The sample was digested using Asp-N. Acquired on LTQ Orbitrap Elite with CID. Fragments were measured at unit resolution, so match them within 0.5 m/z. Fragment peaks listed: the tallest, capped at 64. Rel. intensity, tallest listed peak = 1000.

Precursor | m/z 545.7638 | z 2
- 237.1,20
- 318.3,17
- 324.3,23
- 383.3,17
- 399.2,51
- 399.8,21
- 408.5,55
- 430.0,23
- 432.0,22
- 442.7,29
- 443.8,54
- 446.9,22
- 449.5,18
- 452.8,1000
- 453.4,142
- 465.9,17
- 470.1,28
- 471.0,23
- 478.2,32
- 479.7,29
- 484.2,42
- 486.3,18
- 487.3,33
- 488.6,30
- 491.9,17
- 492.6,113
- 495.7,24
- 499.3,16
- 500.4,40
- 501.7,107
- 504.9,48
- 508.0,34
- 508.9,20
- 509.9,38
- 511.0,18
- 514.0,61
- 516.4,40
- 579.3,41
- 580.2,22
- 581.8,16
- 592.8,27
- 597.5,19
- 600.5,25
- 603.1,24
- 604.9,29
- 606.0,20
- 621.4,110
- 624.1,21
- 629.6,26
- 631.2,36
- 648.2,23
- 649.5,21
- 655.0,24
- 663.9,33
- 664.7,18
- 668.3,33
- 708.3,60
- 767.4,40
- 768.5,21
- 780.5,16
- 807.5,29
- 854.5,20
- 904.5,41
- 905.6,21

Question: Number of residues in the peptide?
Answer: Length: 10 residues.

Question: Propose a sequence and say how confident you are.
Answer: DAPVERVSM[+15.9949]A (0.99)

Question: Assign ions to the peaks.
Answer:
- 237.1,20 y2
- 318.3,17 none
- 324.3,23 y3
- 383.3,17 none
- 399.2,51 none
- 399.8,21 none
- 408.5,55 none
- 430.0,23 none
- 432.0,22 none
- 442.7,29 none
- 443.8,54 none
- 446.9,22 none
- 449.5,18 none
- 452.8,1000 y8++
- 453.4,142 none
- 465.9,17 none
- 470.1,28 none
- 471.0,23 none
- 478.2,32 none
- 479.7,29 none
- 484.2,42 a5
- 486.3,18 none
- 487.3,33 none
- 488.6,30 none
- 491.9,17 none
- 492.6,113 none
- 495.7,24 none
- 499.3,16 none
- 500.4,40 none
- 501.7,107 b9++
- 504.9,48 none
- 508.0,34 none
- 508.9,20 none
- 509.9,38 none
- 511.0,18 none
- 514.0,61 none
- 516.4,40 none
- 579.3,41 y5
- 580.2,22 none
- 581.8,16 none
- 592.8,27 none
- 597.5,19 none
- 600.5,25 none
- 603.1,24 none
- 604.9,29 none
- 606.0,20 none
- 621.4,110 none
- 624.1,21 none
- 629.6,26 none
- 631.2,36 none
- 648.2,23 none
- 649.5,21 none
- 655.0,24 none
- 663.9,33 none
- 664.7,18 none
- 668.3,33 b6
- 708.3,60 y6
- 767.4,40 b7
- 768.5,21 b7 isotope
- 780.5,16 none
- 807.5,29 y7
- 854.5,20 b8
- 904.5,41 y8
- 905.6,21 y8 isotope

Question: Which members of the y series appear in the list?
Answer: y2, y3, y5, y6, y7 and y8.

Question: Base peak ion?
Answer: That's y8++ at m/z 452.8, in other words the last 8 residues (PVERVSMA), charge 2+.